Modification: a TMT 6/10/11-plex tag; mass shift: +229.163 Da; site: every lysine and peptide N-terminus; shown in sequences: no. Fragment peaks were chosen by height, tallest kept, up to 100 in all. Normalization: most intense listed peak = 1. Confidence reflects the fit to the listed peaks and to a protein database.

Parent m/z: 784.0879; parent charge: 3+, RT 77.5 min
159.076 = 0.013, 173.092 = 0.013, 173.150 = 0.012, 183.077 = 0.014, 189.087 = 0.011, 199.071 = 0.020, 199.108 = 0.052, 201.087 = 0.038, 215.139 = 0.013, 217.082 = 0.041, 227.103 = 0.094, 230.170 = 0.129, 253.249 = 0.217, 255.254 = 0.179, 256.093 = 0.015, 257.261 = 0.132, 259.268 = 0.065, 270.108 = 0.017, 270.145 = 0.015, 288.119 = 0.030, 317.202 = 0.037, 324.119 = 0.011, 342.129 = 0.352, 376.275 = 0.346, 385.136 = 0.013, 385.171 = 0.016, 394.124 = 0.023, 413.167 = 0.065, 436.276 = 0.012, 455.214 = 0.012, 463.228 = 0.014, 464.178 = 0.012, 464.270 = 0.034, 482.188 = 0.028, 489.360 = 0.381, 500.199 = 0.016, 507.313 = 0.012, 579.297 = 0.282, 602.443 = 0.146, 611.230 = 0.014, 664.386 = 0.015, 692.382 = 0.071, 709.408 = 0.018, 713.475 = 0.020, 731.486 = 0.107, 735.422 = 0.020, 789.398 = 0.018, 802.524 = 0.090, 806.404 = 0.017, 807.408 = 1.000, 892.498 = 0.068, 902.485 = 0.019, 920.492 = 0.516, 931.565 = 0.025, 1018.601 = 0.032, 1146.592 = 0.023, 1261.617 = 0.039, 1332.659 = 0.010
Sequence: SFDIDLPEDASEAEIIK
Match confidence: 99%
Modified residues: only the fixed ones | Chemical formula: C99[13C]8H170N20[15N]2O36 | Calculated mass: 2349.2357 Da | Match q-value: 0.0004 | Measured neutral mass: 2349.242 Da
Ions assigned:
807.408 b5
920.492 b6
489.360 y2
342.129 int PED
376.275 y1
579.297 b3
602.443 y3
230.170 whole tag
731.486 y4
227.103 int PE
802.524 y5
692.382 b4
892.498 a6
413.167 int PEDA
199.108 int PE-28
217.082 int SE
1261.617 b9
201.087 int EA
317.202 b1
464.270 b2
1018.601 y7
288.119 int ASE
931.565 y6
1146.592 b8
713.475 y4-18
199.071 int SE-18
902.485 b6-18
789.398 b5-18
270.108 int ASE-18
500.199 int PEDAS
664.386 a4
183.077 int EA-18
173.092 int EA-28
159.076 int AS
436.276 a2
455.214 int DLPE
189.087 int SE-28
324.119 int PED-18
1332.659 b10

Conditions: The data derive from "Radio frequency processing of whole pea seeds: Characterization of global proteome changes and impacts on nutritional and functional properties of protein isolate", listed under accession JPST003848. The sample was prepared from Lathyrus oleraceus subsp. oleraceus. Experimental condition: material: seed protein isolate. The protease here was trypsin. Instrument = Q Exactive.